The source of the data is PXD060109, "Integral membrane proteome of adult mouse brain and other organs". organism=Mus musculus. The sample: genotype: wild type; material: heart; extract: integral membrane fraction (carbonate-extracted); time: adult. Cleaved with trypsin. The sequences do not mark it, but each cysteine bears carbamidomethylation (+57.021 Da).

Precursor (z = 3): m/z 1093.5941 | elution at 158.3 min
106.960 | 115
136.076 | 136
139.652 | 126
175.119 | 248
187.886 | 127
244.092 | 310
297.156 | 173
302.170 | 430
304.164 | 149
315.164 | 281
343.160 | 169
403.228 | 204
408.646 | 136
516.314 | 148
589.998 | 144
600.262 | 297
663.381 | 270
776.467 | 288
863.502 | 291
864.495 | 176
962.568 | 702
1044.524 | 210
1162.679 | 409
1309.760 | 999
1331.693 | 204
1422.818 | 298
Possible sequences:
* DAGVQEPIYATIGAGVVNTIFTVVSLFLVER [90%]
Modified residues: none | Formula: C151H240N36O45 | Matched intensity: 74% | Bonds covered: 14 of 30 | Measured neutral mass: 3277.760 Da | Order not shown by the fragments: D1-G3, Q5-E6, P7-T19, T22-V23
Marked peaks:
106.960 | 115 (unknown)
136.076 | 136 (immonium Y)
139.652 | 126 (unknown)
175.119 | 248 (y1+)
187.886 | 127 (unknown)
244.092 | 310 (b3+)
297.156 | 173 (unknown)
302.170 | 430 (unknown)
304.164 | 149 (y2+)
315.164 | 281 (a4+)
343.160 | 169 (b4+)
403.228 | 204 (y3+)
408.646 | 136 (unknown)
516.314 | 148 (y4+)
589.998 | 144 (unknown)
600.262 | 297 (b6+)
663.381 | 270 (y5+)
776.467 | 288 (y6+)
863.502 | 291 (y7+)
864.495 | 176 (unknown)
962.568 | 702 (y8+)
1044.524 | 210 (unknown)
1162.679 | 409 (y10+)
1309.760 | 999 (y11+)
1331.693 | 204 (unknown)
1422.818 | 298 (y12+)